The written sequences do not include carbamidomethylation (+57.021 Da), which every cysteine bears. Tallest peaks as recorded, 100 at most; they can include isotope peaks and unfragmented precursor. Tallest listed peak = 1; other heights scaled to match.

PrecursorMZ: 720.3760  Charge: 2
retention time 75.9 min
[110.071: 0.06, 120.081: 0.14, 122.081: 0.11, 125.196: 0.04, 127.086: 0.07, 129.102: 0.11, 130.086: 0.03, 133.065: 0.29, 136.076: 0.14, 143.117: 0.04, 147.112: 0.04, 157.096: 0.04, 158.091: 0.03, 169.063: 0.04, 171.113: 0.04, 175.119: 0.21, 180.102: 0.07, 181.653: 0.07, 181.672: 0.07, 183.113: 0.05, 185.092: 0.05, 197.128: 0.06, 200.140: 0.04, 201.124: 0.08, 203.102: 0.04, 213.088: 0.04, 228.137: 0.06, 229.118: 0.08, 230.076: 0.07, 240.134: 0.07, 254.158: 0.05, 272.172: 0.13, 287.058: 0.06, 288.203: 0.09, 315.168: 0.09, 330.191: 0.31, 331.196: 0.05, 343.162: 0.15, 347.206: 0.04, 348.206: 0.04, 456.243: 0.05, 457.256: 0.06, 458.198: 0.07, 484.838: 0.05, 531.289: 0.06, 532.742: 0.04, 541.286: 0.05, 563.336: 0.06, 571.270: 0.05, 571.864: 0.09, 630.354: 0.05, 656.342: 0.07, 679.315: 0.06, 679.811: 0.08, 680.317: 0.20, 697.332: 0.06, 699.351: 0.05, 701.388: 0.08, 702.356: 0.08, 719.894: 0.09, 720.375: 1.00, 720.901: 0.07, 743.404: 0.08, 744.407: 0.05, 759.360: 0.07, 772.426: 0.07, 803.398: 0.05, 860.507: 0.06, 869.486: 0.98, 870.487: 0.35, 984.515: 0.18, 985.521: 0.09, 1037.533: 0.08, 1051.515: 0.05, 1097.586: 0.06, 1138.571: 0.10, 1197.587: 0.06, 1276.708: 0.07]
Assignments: 175.119 y1; 288.203 y2; 531.289 y4; 630.354 y5; 701.388 y6; 772.426 y7; 869.486 y8; 984.515 y9; 1097.586 y10; 171.113 b2; 228.137 b3; 343.162 b4; 456.243 b5; 571.270 b6; 158.091 y1-NH3; 143.117 a2; 200.140 a3; 315.168 a4; 720.375 precursor++; 230.076 GGD internal; 240.134 PAA internal; 870.487 y8 M+1; 985.521 y9 M+1
First choice: LGGDLDPAAVNEIR, 0.99
Mods: none
Elemental formula: C61H102N18O22
Calculated mass: 1438.7416 Da
Cleavages seen: 11 of 13
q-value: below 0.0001
Organism: Mycobacterium tuberculosis
Observed mass: 1438.737 Da

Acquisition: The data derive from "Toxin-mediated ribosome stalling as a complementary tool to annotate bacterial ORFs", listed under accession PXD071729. The biological material was derived from Mycobacterium tuberculosis H37Rv. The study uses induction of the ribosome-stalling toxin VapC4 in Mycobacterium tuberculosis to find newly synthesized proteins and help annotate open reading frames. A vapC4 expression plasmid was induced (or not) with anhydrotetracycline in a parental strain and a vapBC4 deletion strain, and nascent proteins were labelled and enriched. Digest: trypsin. The instrument in this experiment was Orbitrap Eclipse.